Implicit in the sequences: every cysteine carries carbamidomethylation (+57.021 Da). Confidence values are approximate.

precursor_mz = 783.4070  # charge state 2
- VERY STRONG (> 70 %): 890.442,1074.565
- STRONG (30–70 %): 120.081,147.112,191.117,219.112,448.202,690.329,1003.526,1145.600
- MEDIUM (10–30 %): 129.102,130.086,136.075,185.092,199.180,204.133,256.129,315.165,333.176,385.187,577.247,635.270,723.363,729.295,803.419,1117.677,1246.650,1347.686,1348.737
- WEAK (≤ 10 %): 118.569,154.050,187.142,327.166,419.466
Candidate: AFTTAALSILEDEGK (near certain, 99%)
Chemical formula: C69H112N16O25 | Calculated mass: 1564.7985 Da | Intensity explained: 77% | Cleavages seen: 13 of 14 | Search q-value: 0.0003 | From protein: CubicO group peptidase, beta-lactamase class C family (SAMN05444388_103454, A0A1M5LG91) | Protein's organism: Flavobacterium johnsoniae | Stretches of unproven order: A1-F2
Annotation:
immonium F	120.081
y1-H2O	129.102
y1-NH3	130.086
y1	147.112
a2	191.117
y2	204.133
b2	219.112
y3-H2O	315.165
y3	333.176
y4	448.202
y5	577.247
y6	690.329
y7	803.419
y8	890.442
y9	1003.526
y10	1074.565
y11	1145.600
y12	1246.650
y13	1347.686

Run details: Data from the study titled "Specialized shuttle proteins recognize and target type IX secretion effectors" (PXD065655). The sample was obtained from Flavobacterium johnsoniae. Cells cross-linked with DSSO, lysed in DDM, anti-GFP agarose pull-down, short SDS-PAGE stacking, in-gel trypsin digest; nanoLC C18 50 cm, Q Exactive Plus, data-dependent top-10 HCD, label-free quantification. Recorded for this sample: strain: CJ1827 (streptomycin-resistant derivative of ATCC 17061); material: cell lysate; medium: Casitone Yeast Extract (CYE); extract: anti-GFP co-immunoprecipitation after DSSO cross-linking. Proteolysis: trypsin. The peptides were measured on Q Exactive Plus. Where isotope peaks gave a fragment's charge, it was converted to its singly charged m/z.